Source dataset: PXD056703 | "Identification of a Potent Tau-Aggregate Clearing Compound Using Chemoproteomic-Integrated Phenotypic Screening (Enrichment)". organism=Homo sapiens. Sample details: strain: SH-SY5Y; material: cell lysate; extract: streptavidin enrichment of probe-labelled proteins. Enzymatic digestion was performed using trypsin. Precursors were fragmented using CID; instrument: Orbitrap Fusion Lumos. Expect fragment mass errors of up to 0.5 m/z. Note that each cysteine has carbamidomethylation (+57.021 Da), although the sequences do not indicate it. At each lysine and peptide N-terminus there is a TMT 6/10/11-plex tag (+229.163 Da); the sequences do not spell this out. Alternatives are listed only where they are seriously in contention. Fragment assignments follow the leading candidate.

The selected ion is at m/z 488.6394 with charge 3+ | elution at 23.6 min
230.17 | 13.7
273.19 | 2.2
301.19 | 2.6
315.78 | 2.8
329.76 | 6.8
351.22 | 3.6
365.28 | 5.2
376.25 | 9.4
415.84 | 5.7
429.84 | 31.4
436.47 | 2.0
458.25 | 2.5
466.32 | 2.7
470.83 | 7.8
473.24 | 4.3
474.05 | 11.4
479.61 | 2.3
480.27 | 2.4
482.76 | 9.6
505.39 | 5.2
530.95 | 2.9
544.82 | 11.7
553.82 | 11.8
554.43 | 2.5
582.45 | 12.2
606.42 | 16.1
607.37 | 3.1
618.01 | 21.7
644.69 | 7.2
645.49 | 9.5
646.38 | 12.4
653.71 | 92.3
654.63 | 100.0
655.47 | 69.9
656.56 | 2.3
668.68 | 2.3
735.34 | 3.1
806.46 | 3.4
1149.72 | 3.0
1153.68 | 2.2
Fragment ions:
  376.25 y1
  505.39 y2
  606.42 y3
  735.34 y4
  806.46 y5
  582.45 y6(2+)
  301.19 b1
  329.76 b2(2+)
  365.28 b3(2+)
  429.84 b4(2+)
  480.27 b5(2+)
  544.82 b6(2+)
  273.19 a1
  482.76 prec-18(3+)
  607.37 y3 M+1
Suggested sequence: AKAETEK (very strong)
Molecular formula: C56[13C]12H117N12[15N]3O19 | Mass error: -0.0 ppm | Cleavages seen: 6 of 6 | Protein: Treacle protein (TCOF1, Q13428) | Order not shown by the fragments: none